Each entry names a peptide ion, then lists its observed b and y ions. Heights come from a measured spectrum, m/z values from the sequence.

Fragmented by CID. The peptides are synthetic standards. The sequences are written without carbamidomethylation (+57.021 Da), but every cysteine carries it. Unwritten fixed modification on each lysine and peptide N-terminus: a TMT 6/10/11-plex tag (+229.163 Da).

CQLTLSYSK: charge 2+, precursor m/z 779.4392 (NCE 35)
m/z=376.28; rel=21; ann=y1 | m/z=390.20; rel=34; ann=b1 | m/z=463.31; rel=39; ann=y2 | m/z=464.27; rel=6; ann=y6²⁺ | m/z=518.26; rel=59; ann=b2 | m/z=626.37; rel=44; ann=y3 | m/z=631.34; rel=59; ann=b3 | m/z=713.40; rel=100; ann=y4 | m/z=732.39; rel=61; ann=b4 | m/z=826.49; rel=58; ann=y5
m/z=845.48; rel=49; ann=b5 | m/z=927.53; rel=90; ann=y6 | m/z=932.51; rel=38; ann=b6 | m/z=1040.62; rel=43; ann=y7 | m/z=1095.57; rel=10; ann=b7 | m/z=1168.68; rel=31; ann=y8 | m/z=1182.60; rel=18; ann=b8

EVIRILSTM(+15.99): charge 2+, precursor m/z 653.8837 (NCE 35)
m/z=267.10; rel=3; ann=y2 | m/z=354.13; rel=3; ann=y3 | m/z=359.21; rel=19; ann=b1 | m/z=364.24; rel=14; ann=b4²⁺ | m/z=420.78; rel=4; ann=b5²⁺ | m/z=458.28; rel=13; ann=b2 | m/z=467.22; rel=2; ann=y4 | m/z=477.32; rel=20; ann=b6²⁺ | m/z=520.84; rel=17; ann=b7²⁺ | m/z=571.37; rel=100; ann=b3
m/z=580.30; rel=54; ann=y5 | m/z=727.47; rel=4; ann=b4 | m/z=736.40; rel=6; ann=y6 | m/z=840.55; rel=4; ann=b5 | m/z=849.49; rel=12; ann=y7 | m/z=948.55; rel=15; ann=y8 | m/z=953.63; rel=13; ann=b6 | m/z=1040.67; rel=5; ann=b7 | m/z=1141.71; rel=8; ann=b8

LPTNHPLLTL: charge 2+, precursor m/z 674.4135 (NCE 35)
m/z=346.23; rel=1; ann=y3 | m/z=396.73; rel=19; ann=b5²⁺ | m/z=445.26; rel=4; ann=b6²⁺ | m/z=501.80; rel=74; ann=b7²⁺ | m/z=541.35; rel=1; ann=b3 | m/z=556.37; rel=23; ann=y5 | m/z=558.34; rel=100; ann=b8²⁺ | m/z=608.87; rel=18; ann=b9²⁺ | m/z=655.40; rel=10; ann=b4 | m/z=693.43; rel=1; ann=y6
m/z=792.46; rel=54; ann=b5 | m/z=1002.59; rel=2; ann=b7 | m/z=1005.57; rel=7; ann=y9

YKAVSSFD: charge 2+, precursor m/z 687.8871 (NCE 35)
m/z=281.11; rel=4; ann=y2 | m/z=393.23; rel=8; ann=b1 | m/z=460.80; rel=42; ann=b4²⁺ | m/z=491.77; rel=1; ann=y7²⁺ | m/z=504.32; rel=59; ann=b5²⁺ | m/z=547.83; rel=100; ann=b6²⁺ | m/z=621.37; rel=93; ann=b7²⁺ | m/z=750.49; rel=7; ann=b2 | m/z=821.53; rel=8; ann=b3 | m/z=920.60; rel=12; ann=b4
m/z=982.54; rel=11; ann=y7 | m/z=1007.63; rel=6; ann=b5 | m/z=1094.66; rel=4; ann=b6